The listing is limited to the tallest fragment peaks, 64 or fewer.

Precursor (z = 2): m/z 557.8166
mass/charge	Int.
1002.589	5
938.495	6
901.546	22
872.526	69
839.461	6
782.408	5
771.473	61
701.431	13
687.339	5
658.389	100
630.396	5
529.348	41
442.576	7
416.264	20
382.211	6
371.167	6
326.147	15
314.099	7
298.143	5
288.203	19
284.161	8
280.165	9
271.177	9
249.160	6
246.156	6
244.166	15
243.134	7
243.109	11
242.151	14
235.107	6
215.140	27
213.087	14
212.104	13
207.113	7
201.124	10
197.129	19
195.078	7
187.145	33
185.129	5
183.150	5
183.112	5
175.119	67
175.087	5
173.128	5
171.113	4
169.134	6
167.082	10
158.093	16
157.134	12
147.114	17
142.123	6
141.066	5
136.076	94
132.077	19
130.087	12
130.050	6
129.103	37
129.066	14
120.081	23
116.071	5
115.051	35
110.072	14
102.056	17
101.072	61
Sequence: GGQTLEIQIR 99%
Formula: C47H83N15O16
Precursor error: +4.0 ppm
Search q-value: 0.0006
Protein: RelA/SpoT family protein (HMPREF9195_01910, A0AA87NL38)
Protein positions: 326-335
Precursor neutral mass: 1113.619 Da
Residues whose order the peaks leave open: none
Identified fragments:
  658.39 y5+
  872.53 y7+
  175.12 y1+
  101.07 Imm-Q
  771.47 y6+
  529.35 y4+
  115.05 b2+
  187.15 int TL-CO
  215.14 int TL
  416.26 y3+
  288.20 y2+
  197.13 int TL-H2O
  102.06 Imm-E
  158.09 y1-NH3+
  326.15 b4-H2O+
  242.15 int IQ
  243.11 b3+
  271.18 y2-NH3+
  243.13 int LE

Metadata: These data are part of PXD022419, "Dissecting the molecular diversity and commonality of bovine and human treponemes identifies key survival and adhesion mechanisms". Sample conditions: organism: Treponema sp. T19; material: cell pellet. Peptides were produced with trypsin as the protease. Spectra were acquired on Q Exactive.